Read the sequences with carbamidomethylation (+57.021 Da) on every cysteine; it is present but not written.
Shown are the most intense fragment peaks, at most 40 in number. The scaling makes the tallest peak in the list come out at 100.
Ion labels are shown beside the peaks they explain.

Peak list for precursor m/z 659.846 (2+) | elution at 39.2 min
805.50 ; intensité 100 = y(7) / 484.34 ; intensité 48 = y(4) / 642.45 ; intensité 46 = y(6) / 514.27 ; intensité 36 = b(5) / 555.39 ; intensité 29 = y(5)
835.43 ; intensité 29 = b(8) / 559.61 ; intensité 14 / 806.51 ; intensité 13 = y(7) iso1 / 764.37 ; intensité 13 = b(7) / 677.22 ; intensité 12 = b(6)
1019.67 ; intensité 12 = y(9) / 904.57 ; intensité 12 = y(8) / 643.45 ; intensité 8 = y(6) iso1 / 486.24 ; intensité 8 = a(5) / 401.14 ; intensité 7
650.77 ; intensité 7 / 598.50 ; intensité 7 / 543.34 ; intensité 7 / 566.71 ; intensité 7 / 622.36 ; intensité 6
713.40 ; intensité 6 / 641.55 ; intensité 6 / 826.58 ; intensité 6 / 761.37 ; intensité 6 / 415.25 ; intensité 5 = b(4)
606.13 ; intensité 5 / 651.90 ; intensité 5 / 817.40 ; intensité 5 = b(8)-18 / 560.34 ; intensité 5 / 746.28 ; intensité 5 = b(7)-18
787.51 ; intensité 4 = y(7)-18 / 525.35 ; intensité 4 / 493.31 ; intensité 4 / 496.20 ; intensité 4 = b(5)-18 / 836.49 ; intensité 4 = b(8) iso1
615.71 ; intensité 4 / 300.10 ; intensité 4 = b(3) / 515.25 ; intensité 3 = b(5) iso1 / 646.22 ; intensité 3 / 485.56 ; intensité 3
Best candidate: GEIDVYSAPVLR
Confidence: 0.90
PTMs: none; Formula: C59H95N15O19; From protein: Anti-sigma-B factor antagonist (rsbV, P17903); Location: 20-31; Species: Bacillus subtilis; Measured neutral mass: 1317.677 Da; Residues whose order the peaks leave open: G1-I3, P9-R12

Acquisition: This sample is of Bacillus subtilis subsp. subtilis str. 168 origin. Conditions of this sample: strain: 168 trp+; material: cells (intracellular proteins); extract: Arg-C digest; method: LTQ Orbitrap Elite, CID. Fragmentation method: CID. Fragment tolerance: 0.5 m/z.